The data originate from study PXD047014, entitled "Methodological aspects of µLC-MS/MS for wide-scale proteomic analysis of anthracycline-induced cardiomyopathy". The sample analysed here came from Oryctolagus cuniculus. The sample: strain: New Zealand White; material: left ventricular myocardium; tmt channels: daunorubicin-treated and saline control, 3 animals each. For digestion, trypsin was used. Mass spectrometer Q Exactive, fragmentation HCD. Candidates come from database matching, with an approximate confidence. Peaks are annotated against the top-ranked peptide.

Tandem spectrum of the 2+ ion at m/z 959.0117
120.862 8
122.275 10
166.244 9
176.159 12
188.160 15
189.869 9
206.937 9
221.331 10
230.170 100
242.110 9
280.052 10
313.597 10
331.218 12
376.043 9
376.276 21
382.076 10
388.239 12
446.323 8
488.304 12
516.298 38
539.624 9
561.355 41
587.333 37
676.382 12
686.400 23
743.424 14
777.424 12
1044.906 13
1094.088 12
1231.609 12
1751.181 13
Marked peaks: 376.28 is y1, 561.36 is y3, 676.38 is y4, 777.42 is y5, 1231.61 is y9, 331.22 is b1, 388.24 is b2, 516.30 is b3, 587.33 is b4, 686.40 is b5, 743.42 is b6, 488.30 is a3, 230.17 is whole tag
Proposed peptides:
#1 [TMT6plex]-TGQAVGFSYTDANK[TMT6plex] [confident]
Modifications: a TMT 6/10/11-plex tag on the N-terminus and a TMT 6/10/11-plex tag on K14 | Elemental formula: C79[13C]8H135N19[15N]2O27 | Precursor mass error: +2.2 ppm | Share of listed intensity explained: 65% | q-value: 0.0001 | Residues the ladder does not order: F7-Y9, A12-N13